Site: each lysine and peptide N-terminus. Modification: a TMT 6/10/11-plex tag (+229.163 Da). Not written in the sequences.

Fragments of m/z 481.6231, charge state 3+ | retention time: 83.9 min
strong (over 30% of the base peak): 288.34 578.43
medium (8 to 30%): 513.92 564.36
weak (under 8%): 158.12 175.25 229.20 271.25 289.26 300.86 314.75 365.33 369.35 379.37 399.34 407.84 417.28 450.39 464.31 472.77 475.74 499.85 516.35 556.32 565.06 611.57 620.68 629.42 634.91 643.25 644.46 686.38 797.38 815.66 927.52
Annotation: {"y1": 175.25, "y2": 288.34, "y3": 417.28, "y4": 516.35, "y5": 629.42, "y6^2": 379.37, "b4": 686.38, "b5^2": 407.84, "b6^2": 464.31, "b7^2": 513.92, "b8^2": 578.43, "b9^2": 634.91, "y2-NH3": 271.25, "b5-NH3": 797.38, "parent-H2O^3": 475.74}
Candidate peptides:
#1 TLQNQLVELR (confident)
Elemental formula: C60[13C]4H112N17[15N]O19
Bond coverage: 6 of 9
Taxon: Mus musculus
Precursor neutral mass: 1441.847 Da
Residues whose order the peaks leave open: T1-N4

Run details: Sampled organism(s): Mus musculus. Digestion enzyme: trypsin. The instrument in this experiment was Orbitrap Fusion Lumos; ions were fragmented by CID. Expect fragment mass errors of up to 0.5 m/z.